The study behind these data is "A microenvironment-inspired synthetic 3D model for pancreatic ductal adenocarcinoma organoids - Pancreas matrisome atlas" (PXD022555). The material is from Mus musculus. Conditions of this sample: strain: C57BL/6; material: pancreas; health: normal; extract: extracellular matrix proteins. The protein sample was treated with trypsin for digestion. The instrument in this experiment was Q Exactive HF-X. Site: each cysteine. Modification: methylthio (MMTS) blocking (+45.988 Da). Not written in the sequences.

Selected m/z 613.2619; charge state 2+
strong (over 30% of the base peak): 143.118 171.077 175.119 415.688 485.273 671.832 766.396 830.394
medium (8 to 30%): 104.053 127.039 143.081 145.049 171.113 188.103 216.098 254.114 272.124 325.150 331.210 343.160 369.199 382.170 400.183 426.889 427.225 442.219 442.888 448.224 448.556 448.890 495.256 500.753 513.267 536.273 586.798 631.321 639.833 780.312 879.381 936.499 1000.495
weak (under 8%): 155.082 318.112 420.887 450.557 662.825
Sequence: NTMVCAGGDGVR
Reliability: 90%
Not ruled out: none in contention
Modified residues: only the fixed ones
Elemental formula: C46H80N16O17S3
Precursor error: +3.5 ppm
Matched intensity: 14%
Bonds covered: 6 of 11
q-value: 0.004
Residues the ladder does not order: N1-T2, A6-D9, G10-V11
What each peak is: 104.05: imm M, 175.12: y1, 188.10: a2, 216.10: b2, 331.21: y3, 631.32: y7, 780.31: y8, 879.38: y9